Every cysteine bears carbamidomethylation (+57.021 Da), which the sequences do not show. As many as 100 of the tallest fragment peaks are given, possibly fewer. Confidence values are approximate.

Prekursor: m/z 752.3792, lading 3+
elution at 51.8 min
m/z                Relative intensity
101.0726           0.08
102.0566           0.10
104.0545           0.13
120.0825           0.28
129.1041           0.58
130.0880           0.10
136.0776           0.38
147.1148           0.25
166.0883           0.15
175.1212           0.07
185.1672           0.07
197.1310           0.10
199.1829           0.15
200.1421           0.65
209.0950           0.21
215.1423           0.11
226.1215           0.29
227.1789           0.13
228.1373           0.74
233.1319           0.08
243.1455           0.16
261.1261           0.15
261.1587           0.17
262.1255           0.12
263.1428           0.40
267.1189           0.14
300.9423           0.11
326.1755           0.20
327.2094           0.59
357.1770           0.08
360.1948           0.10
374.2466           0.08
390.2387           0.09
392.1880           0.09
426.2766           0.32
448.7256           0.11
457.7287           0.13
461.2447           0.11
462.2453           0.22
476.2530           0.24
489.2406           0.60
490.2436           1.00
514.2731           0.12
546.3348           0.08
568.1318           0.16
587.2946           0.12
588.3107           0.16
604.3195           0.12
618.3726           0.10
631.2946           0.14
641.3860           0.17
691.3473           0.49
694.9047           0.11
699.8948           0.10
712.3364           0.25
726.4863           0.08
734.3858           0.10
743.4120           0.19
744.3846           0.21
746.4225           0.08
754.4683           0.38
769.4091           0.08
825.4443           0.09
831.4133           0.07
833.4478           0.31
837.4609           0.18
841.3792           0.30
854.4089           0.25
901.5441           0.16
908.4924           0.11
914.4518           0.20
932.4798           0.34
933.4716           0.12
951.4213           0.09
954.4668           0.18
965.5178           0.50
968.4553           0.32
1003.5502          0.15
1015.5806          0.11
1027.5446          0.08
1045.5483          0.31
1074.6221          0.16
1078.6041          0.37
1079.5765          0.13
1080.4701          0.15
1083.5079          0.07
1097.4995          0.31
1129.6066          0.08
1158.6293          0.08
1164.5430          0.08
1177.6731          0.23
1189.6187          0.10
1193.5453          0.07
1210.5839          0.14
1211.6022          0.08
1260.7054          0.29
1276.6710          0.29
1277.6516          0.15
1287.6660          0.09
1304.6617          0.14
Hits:
- KNQEMLSTLLENYSQSQNK, confident
Modifications: none | Formula: C94H155N27O35S | Calculated monoisotopic mass: 2254.0900 Da | Share of listed intensity explained: 28% | Bonds covered: 12 of 18 | Taxon: Carnobacterium maltaromaticum | Measured neutral mass: 2254.116 Da | Order not shown by the fragments: K1-N2, Q3-M5, T8-L9, S14-Q15, S16-Q17
Assigned peaks: 147.1148 y1; 261.1587 y2; 476.2530 y4; 691.3473 y6; 854.4089 y7; 968.4553 y8; 1097.4995 y9; 1210.5839 y10; 243.1455 b2; 631.2946 b5; 744.3846 b6; 831.4133 b7; 1045.5483 b9; 1158.6293 b10; 1287.6660 b11; 129.1041 y1-H2O; 130.0880 y1-NH3; 951.4213 y8-NH3; 1080.4701 y9-NH3; 226.1215 b2-NH3; 914.4518 b8-H2O; 457.7287 b8-H2O++; 1027.5446 b9-H2O; 514.2731 b9-H2O++; 101.0726 imm Q; 102.0566 imm E; 104.0545 imm M; 136.0776 imm Y

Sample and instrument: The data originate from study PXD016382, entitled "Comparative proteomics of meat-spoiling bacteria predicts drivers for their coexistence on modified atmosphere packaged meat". Sample details: material: bacterial cells; medium: meat simulation medium; time: exponential growth phase. Enzyme used for proteolysis: trypsin. Acquired on Q Exactive HF-X with HCD.